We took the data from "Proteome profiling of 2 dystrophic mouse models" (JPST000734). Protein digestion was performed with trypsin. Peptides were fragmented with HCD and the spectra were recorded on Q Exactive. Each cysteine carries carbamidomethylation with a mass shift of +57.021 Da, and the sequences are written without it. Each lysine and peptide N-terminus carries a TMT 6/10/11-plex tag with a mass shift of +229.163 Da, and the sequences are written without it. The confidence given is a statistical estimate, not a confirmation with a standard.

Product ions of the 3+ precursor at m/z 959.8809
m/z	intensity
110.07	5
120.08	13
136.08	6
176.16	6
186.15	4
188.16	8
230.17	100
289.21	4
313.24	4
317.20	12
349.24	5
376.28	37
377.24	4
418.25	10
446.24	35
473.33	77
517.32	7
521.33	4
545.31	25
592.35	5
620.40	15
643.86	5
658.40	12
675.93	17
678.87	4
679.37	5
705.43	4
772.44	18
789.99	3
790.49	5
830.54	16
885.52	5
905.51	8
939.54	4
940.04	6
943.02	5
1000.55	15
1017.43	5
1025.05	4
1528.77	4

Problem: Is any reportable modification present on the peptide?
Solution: No, none.

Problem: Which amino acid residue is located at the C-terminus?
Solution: Lysine [K].

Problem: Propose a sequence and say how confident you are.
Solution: SEVLNIDSPDLDKYPLFPK
Confidence in the match: 0.99
Lower-ranked matches: none close

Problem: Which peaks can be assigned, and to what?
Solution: 376.28: y1+ +K; 473.33: y2+ +P; 620.40: y3+ +F; 830.54: y5+ +PL; 675.93: y7++ +KY; 789.99: y9++ +LD; 939.54: y12++ +SPD; 317.20: b1+ +S; 446.24: b2+ +E; 545.31: b3+ +V; 658.40: b4+ +L; 772.44: b5+ +N; 885.52: b6+ +I; 1000.55: b7+ +D; 943.02: b13++; 289.21: a1+; 418.25: a2+; 517.32: a3+; 521.33: internal KY; 120.08: imm F; 136.08: imm Y; 230.17: tag ion; 790.49: y9++ iso1; 940.04: y12++ iso1

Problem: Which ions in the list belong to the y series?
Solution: y1, y2, y3, y5, y7, y9 and y12.

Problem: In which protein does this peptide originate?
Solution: tRNA wybutosine-synthesizing protein 5 (Tyw5, A2RSX7), residues 195 to 213.

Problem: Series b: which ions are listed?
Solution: b1, b2, b3, b4, b5, b6, b7 and b13.

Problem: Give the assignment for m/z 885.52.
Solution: m/z 885.52, ion b6+, the first 6 residues (SEVLNI), charge 1+.